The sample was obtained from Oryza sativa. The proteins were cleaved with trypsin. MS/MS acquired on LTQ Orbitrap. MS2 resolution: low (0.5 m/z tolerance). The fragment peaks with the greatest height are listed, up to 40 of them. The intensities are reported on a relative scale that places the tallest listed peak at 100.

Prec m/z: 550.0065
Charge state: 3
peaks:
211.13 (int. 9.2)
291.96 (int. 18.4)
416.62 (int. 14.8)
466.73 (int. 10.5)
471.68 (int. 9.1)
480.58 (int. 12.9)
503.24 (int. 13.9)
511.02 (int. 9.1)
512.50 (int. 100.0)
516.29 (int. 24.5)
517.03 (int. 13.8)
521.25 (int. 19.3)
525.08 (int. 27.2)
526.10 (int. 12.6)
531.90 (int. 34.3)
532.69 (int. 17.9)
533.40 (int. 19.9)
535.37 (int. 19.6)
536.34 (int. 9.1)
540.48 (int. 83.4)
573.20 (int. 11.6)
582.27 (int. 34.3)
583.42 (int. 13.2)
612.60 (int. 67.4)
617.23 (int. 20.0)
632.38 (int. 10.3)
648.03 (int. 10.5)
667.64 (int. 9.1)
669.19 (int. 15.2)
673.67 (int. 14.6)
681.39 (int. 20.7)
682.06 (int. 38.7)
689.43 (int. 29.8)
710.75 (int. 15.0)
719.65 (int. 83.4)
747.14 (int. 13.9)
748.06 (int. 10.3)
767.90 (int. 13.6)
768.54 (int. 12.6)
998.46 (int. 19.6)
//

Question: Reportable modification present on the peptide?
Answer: The answer is no.

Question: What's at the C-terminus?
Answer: The residue is lysine (K).

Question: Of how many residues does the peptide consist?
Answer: 16 residues.

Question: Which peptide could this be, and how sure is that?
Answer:
1) LPTLPKPLVGVISGEK	99%

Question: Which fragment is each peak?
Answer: 211.13 b2, 480.58 b9²⁺, 512.50 y15³⁺, 516.29 y5-NH3, 533.40 y5, 612.60 y12²⁺, 632.38 y6, 669.19 y13²⁺, 689.43 y7, 719.65 y14²⁺, 767.90 y15²⁺, 998.46 y10

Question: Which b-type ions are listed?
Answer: b2 and b9.

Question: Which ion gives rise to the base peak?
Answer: m/z 512.50 is labelled y15³⁺, which refers to the last 15 residues (PTLPKPLVGVISGEK), charge 3+.

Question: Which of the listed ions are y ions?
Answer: y5, y6, y7, y10, y12, y13, y14 and y15.